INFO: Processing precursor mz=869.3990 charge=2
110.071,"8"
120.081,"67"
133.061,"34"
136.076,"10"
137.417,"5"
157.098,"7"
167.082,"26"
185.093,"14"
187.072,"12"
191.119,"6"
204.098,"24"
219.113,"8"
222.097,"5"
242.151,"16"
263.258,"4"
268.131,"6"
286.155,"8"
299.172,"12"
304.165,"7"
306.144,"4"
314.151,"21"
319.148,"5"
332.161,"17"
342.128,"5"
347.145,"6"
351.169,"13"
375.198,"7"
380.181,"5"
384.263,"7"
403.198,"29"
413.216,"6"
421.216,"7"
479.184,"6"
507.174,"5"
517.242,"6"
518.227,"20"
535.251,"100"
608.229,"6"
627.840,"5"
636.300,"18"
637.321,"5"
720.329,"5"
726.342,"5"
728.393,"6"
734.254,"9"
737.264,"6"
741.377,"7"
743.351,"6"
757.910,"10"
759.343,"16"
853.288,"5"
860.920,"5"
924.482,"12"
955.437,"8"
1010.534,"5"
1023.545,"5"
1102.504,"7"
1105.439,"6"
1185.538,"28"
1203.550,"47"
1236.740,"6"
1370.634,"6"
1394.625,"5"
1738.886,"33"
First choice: LQGINC(cam)GPDFTPSFAN, 99%
Elemental formula: C76H112N20O25S
Intensity explained: 67%
Backbone bonds with an ion: 9 of 15
Protein: Eukaryotic translation initiation factor 4 gamma 1 (EIF4G1, Q04637)
Cleavage: one end was not made by the enzyme
Order not shown by the fragments: L1-Q2, I4-G7, P8-D9, P12-S13
Annotated peaks:
133.061	y1
204.098	y2
351.169	y3
535.251	y5
636.300	y6
242.151	b2
299.172	b3
743.351	b7
955.437	b9
1102.504	b10
1203.550	b11
187.072	y2-NH3
517.242	y5-H2O
518.227	y5-NH3
1185.538	b11-H2O
157.098	int. PS-CO
167.082	int. PS-H2O
185.093	int. PS
191.119	int. FA-CO
219.113	int. FA
306.144	int. SFA
314.151	int. PSF-H2O
332.161	int. PSF
403.198	int. PSFA
413.216	int. QGIN
120.081	imm. F

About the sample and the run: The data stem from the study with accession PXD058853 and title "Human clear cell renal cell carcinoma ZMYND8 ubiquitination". The sample originates from Homo sapiens. Enzyme: trypsin. Data acquired on LTQ Orbitrap Elite. Fragments with a clear isotope pattern were recalculated as singly charged ions.